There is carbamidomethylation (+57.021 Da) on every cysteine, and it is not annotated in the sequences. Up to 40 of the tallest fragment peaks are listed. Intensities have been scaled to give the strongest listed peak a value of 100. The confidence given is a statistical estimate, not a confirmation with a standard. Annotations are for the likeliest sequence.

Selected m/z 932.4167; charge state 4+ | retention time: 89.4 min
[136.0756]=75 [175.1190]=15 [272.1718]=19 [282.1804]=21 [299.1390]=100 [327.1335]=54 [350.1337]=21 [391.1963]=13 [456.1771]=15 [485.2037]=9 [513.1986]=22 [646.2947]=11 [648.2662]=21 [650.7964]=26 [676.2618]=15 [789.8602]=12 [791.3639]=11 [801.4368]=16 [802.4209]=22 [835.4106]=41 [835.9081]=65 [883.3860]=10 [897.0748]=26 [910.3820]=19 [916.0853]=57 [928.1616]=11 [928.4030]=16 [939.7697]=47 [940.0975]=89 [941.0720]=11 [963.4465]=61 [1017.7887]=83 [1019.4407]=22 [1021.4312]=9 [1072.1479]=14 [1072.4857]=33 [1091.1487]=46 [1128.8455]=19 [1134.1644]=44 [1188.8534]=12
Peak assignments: 175.12 = y1, 801.44 = y6, 835.41 = y14^2, 791.36 = y21^3, 897.07 = y24^3, 916.09 = y25^3, 939.77 = y26^3, 963.45 = y27^3, 1017.79 = y28^3, 1072.15 = y29^3, 1091.15 = y30^3, 1134.16 = y31^3, 327.13 = b2, 456.18 = b3, 513.20 = b4, 676.26 = b5, 299.14 = a2, 485.20 = a4, 648.27 = a5, 928.16 = prec-NH3^4, 350.13 = internal-YEG, 136.08 = imm(Y), 835.91 = y14^2+i, 940.10 = y26^3+i, 1072.49 = y29^3+i
Interpretation: YYEGYYAAGPGYGGRN(deam)DSDPTYGQQGHPNTWKR
Chance of being right: 25%
Close rivals: YYEGYYAAGPGYGGRNDSDPTYGQQGHPNTWKR with an M+1 precursor, probability 20%; YYEGYYAAGPGYGGRNDSDPTYGQQGHPN(deam)TWKR, probability 15%; YYEGYYAAGPGYGGRNDSDPTYGQ(deam)QGHPNTWKR, probability 15%; none of these, probability 25%
Precursor neutral mass: 3725.638 Da

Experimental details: The sample was sourced from Homo sapiens. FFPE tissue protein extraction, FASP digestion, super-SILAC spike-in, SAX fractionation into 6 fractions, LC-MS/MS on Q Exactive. Recorded for this sample: material: FFPE prostate tissue; extract: whole cell protein extract; method: super-SILAC spike-in, SAX fractionation, Q Exactive. Digestion was done with trypsin. These are HCD spectra.